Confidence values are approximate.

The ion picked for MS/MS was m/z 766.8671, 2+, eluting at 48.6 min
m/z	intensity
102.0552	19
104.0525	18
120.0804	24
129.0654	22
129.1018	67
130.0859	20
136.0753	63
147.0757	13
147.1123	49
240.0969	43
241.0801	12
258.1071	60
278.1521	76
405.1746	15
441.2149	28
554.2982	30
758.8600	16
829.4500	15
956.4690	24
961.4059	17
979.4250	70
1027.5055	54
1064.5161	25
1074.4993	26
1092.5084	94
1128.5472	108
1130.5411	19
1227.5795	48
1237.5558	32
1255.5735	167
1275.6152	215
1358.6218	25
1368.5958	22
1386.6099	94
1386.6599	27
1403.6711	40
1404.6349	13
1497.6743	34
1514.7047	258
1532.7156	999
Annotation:
* 147.1123 = y1 +K
* 278.1521 = y2 +M
* 441.2149 = y3 +Y
* 554.2982 = y4 +L
* 956.4690 = y7 +MRD
* 1027.5055 = y8 +A
* 1128.5472 = y9 +T
* 1275.6152 = y10 +F
* 1403.6711 = y11 +Q
* 258.1071 = b2 +EQ
* 405.1746 = b3 +F
* 979.4250 = b8
* 1092.5084 = b9 +L
* 1255.5735 = b10 +Y
* 1386.6099 = b11 +M
* 129.1018 = y1-H2O
* 130.0859 = y1-NH3
* 1386.6599 = y11-NH3
* 240.0969 = b2-H2O
* 241.0801 = b2-NH3
* 961.4059 = b8-H2O
* 1074.4993 = b9-H2O
* 1237.5558 = b10-H2O
* 1368.5958 = b11-H2O
* 102.0552 = a1
* 1064.5161 = a9
* 1227.5795 = a10
* 1358.6218 = a11
* 1532.7156 = prec
* 104.0525 = Imm-M
* 120.0804 = Imm-F
* 136.0753 = Imm-Y
Proposed peptide: EQFTAMRDLYMK
ID confidence: 99%
Alternatives: nothing close
Elemental formula: C67H105N17O20S2 | Precursor error: +2.2 ppm | Matched intensity: 87% | Bonds covered: 9 of 11 | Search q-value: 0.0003

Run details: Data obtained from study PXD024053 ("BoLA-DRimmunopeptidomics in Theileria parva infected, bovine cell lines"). The sample comes from Bos taurus. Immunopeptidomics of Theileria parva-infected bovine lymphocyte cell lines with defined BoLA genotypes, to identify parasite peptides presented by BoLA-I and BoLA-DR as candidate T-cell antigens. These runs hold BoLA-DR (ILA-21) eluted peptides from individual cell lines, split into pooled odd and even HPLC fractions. Data were acquired on peptides that had not been treated with a protease.